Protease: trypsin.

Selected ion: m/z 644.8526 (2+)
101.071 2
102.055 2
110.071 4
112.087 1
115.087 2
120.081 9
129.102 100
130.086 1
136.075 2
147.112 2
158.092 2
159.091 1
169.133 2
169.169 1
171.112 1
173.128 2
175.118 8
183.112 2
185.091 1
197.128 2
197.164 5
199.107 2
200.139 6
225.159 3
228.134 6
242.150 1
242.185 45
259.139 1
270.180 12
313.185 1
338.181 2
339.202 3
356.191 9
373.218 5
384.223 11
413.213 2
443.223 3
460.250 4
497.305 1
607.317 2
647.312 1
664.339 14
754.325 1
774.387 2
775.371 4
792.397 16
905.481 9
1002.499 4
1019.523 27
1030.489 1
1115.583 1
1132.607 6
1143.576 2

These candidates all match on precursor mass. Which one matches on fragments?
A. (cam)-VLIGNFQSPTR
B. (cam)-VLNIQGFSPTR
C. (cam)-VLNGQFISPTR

B = (cam)-VLNIQGFSPTR.

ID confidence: 90%
Peak labels: 101.071 = Q immonium; 112.087 = R-NH3 immonium; 120.081 = F immonium; 129.102 = a1; 158.092 = y1-NH3; 171.112 = int(PT-CO); 175.118 = y1; 185.091 = int(SP); 199.107 = int(PT); 200.139 = int(LN-CO); 228.134 = int(LN); 242.150 = int(IQ); 242.185 = a2; 259.139 = y2-NH3; 270.180 = b2; 356.191 = y3-NH3; 373.218 = y3; 384.223 = b3; 413.213 = int(NIQG); 443.223 = y4-NH3; 460.250 = y4; 497.305 = b4; 607.317 = y5; 647.312 = y6-NH3; 664.339 = y6; 774.387 = y7-H2O; 775.371 = y7-NH3; 792.397 = y7; 905.481 = y8; 1002.499 = y9-NH3; 1019.523 = y9; 1115.583 = y10-NH3; 1132.607 = y10